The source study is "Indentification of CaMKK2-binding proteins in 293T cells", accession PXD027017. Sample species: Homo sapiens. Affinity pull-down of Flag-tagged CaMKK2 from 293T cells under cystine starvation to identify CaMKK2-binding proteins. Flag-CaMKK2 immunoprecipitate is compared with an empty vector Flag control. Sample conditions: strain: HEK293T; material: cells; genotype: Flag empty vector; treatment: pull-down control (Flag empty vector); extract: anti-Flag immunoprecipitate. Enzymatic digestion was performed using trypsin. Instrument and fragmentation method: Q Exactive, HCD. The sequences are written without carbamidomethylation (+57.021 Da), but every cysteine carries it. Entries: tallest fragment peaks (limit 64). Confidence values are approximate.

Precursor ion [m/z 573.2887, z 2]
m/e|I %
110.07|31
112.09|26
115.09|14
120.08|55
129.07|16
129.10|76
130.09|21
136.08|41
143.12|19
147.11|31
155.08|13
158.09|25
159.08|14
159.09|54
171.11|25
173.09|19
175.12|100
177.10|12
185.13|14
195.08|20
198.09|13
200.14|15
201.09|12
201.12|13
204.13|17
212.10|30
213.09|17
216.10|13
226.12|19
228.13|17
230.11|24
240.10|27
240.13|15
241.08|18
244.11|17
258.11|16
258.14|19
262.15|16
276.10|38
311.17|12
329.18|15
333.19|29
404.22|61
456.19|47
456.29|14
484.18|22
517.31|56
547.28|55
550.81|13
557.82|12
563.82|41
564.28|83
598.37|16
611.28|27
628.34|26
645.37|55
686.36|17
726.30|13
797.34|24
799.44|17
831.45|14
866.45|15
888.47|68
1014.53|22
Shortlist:
* QEGWQLAASR - confident
Modified residues: none
Formula: C49H76N16O16
Monoisotopic mass: 1144.5625 Da
Precursor mass error: +0.3 ppm
Bond coverage: 8 of 9
Protein match: Decapping and exoribonuclease protein (DXO, O77932)
Position in protein: 146-155
Precursor neutral mass: 1144.563 Da
Stretches of unproven order: Q1-E2
Assigned peaks:
m/z 175.12: y_1
m/z 262.15: y_2
m/z 333.19: y_3
m/z 404.22: y_4
m/z 517.31: y_5
m/z 645.37: y_6
m/z 831.45: y_7
m/z 888.47: y_8
m/z 258.11: b_2
m/z 158.09: y_1-NH3
m/z 628.34: y_6-NH3
m/z 240.10: b_2-H2O
m/z 241.08: b_2-NH3
m/z 484.18: b_4-NH3
m/z 230.11: a_2
m/z 564.28: p-H2O 2+
m/z 112.09: R-NH3 immonium
m/z 159.09: W immonium